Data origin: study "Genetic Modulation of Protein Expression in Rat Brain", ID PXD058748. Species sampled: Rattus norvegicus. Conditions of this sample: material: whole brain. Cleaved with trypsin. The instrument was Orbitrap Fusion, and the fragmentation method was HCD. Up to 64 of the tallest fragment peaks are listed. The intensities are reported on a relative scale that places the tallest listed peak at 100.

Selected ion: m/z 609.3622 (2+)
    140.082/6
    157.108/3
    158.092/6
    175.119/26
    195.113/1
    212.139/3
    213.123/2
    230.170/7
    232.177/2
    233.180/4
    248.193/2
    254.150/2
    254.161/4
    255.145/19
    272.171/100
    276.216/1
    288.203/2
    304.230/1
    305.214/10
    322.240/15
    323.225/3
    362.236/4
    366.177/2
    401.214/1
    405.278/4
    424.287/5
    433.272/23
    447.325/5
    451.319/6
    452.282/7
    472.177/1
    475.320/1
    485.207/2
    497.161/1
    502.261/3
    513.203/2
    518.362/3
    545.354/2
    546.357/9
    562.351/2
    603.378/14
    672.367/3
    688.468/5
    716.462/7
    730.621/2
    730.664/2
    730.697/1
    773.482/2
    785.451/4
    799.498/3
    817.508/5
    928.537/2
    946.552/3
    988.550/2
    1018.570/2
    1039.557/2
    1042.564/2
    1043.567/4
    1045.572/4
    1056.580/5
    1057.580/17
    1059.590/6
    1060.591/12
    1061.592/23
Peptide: [TMTpro]-QLGLTEPR
Assignment confidence: 99%
Chemical formula: C47[13C]7H93N13[15N]2O16
Monoisotopic mass: 1216.7100 Da
Backbone bonds with an ion: 7 of 7
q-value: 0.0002
Observed mass: 1216.710 Da
Residues whose order the peaks leave open: none
Fragment ions: 157.108 y1-H2O, 158.092 y1-NH3, 175.119 y1, 254.161 y2-H2O, 255.145 y2-NH3, 272.171 y2, 305.214 cleaved tag, 401.214 y3, 405.278 a1, 433.272 b1, 502.261 y4, 518.362 a2, 546.357 b2, 603.378 b3, 672.367 y6, 688.468 a4, 716.462 b4, 785.451 y7, 799.498 b5-H2O, 817.508 b5, 928.537 b6-H2O, 946.552 b6